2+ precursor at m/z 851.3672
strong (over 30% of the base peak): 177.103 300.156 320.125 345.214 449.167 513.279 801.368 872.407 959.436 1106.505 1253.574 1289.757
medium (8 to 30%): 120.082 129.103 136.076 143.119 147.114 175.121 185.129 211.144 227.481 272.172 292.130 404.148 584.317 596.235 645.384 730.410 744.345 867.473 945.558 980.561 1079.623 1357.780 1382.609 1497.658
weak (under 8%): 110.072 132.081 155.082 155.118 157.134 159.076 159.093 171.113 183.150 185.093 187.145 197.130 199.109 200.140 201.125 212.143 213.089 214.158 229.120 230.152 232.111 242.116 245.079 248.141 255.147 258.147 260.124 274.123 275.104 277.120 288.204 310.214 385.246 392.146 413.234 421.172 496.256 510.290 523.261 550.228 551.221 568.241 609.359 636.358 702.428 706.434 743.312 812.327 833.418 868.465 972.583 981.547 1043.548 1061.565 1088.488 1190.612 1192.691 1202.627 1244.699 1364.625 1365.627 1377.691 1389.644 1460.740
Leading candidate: [+57.0215]-FDEFFSAGC[+57.0215]APGSPR
Reliability: 0.80
Could also be: FD[+57.0215]EFFSAGC[+57.0215]APGSPR (confidence 0.10)
Taxon: Bos taurus
Precursor neutral mass: 1700.720 Da
Matched peaks under the best match: {"y(1)": 175.121, "y(2)": 272.172, "y(5)": 513.279, "y(6)": 584.317, "y(7)": 744.345, "y(8)": 801.368, "y(9)": 872.407, "y(10)": 959.436, "y(11)": 1106.505, "y(12)": 1253.574, "y(13)": 1382.609, "y(14)": 1497.658, "b(2)": 320.125, "b(3)": 449.167, "b(4)": 596.235, "b(5)": 743.312, "y(2)-NH3": 255.147, "y(5)-NH3": 496.256, "y(11)-H2O": 1088.488, "b(6)-H2O": 812.327, "a(1)": 177.103, "a(2)": 292.130, "a(3)": 421.172, "a(4)": 568.241, "int(PG)": 155.082, "int(SA)": 159.076, "int(SP)": 185.093, "int(PGS)": 242.116, "int(DE)": 245.079, "int(EF)": 277.120, "int(DEF)": 392.146, "imm. F": 120.082}

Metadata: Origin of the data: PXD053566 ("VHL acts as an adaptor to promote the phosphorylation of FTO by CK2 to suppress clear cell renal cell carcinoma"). The sample was obtained from Homo sapiens. Proteins were cut into peptides with trypsin. Spectra were recorded on Q Exactive HF using HCD fragmentation.